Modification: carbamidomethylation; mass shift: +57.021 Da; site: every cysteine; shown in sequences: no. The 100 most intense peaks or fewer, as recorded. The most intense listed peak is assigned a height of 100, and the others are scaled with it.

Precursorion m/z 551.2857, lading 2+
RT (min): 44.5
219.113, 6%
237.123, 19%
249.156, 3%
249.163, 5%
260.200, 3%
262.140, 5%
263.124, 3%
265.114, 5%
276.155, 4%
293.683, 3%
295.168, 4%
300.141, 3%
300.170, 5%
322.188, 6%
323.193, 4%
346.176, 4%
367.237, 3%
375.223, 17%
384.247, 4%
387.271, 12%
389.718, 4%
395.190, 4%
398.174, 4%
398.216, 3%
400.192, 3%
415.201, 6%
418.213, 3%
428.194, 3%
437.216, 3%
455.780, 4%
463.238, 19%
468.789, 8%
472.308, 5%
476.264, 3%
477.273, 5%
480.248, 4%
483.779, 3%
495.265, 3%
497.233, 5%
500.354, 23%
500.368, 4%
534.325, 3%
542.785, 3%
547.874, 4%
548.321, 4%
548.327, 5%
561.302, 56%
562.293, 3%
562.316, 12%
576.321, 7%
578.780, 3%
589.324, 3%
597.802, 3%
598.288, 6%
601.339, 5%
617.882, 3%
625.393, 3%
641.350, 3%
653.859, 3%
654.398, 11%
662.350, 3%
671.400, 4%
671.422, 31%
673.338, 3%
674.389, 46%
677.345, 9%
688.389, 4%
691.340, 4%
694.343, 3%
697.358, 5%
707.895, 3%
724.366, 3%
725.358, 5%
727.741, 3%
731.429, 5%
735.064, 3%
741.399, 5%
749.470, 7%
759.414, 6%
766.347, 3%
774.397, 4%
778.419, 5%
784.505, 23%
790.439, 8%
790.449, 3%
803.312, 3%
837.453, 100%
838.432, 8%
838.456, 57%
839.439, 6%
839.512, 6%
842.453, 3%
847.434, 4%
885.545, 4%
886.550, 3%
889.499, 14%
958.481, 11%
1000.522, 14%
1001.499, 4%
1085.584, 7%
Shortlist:
- TYYLWIDK (almost certain)
Mods: none
Molecular formula: C55H76N10O14
Calculated mass: 1100.5542 Da
Mass error: +2.4 ppm
Explained intensity: 41%
Backbone bonds with an ion: 6 of 7
Labelled peaks: 237.123: a2+ | 262.140: y2+ | 265.114: b2+ | 375.223: y3+ | 400.192: a3+ | 415.201: int(WID) | 561.302: y4+ | 576.321: int(YLWI) | 674.389: y5+ | 837.453: y6+ | 838.456: y6+ M+1 | 1000.522: y7+

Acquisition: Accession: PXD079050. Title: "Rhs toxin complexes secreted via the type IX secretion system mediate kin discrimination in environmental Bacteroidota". Sample source (organism): Chryseobacterium nematophagum. Sample details: material: culture supernatant (secreted proteins); time: overnight culture; extract: TCA precipitation. Enzyme used for proteolysis: trypsin. The measurements were made on timsTOF HT.